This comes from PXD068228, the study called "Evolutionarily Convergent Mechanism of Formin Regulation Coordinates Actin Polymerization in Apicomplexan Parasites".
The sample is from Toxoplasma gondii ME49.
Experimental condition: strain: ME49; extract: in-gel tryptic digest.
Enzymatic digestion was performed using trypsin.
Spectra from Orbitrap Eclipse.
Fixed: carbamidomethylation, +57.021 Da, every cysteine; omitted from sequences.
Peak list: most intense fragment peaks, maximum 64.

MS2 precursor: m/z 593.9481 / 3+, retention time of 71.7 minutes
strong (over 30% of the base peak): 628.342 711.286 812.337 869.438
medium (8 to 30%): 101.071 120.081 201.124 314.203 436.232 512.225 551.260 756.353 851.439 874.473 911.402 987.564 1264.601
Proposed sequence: MGVHSPFLVTCDNFR - 99%
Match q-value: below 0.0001; Source protein: mRNA export protein (TGME49_272350, A0A125YTD6); Protein positions: 175-189; Protein's organism: Toxoplasma gondii; Precursor neutral mass: 1778.822 Da; Order not fixed by the main ion series: M1-S5, P6-F7, N13-R15
Marked peaks:
436.232  y3
551.260  y4
711.286  y5
812.337  y6
911.402  y7
512.225  b5
756.353  b7
869.438  b8
201.124  internal VT
120.081  imm(F)